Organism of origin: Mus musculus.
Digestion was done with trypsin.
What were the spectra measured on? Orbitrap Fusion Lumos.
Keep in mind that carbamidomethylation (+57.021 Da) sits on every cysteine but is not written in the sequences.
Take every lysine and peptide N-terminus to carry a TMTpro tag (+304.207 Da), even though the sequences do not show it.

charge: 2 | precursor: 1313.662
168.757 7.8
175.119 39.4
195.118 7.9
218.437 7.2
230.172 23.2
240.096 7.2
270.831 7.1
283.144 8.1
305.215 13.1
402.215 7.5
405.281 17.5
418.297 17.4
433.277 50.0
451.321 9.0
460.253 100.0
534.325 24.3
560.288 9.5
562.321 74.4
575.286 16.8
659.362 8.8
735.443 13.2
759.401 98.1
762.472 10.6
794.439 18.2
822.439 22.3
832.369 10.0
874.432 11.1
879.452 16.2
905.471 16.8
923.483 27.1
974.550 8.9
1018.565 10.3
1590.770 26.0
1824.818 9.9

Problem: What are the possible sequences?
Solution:
#1 QEPYTLPQGFTWDALDLGDR: 0.99

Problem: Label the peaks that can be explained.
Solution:
y1	175.119
y4	460.253
y5	575.286
y7	759.401
y8	874.432
y14	1590.770
b1	433.277
b2	562.321
b3	659.362
b4	822.439
b5	923.483
b5-H2O	905.471
b6-H2O	1018.565
a1	405.281
a2	534.325
a4	794.439
internal PQG	283.144
cleaved tag	305.215

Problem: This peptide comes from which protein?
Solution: Glycylpeptide N-tetradecanoyltransferase 1 (Nmt1, O70310), residues 147 to 166.

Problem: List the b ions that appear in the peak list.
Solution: b1, b2, b3, b4 and b5.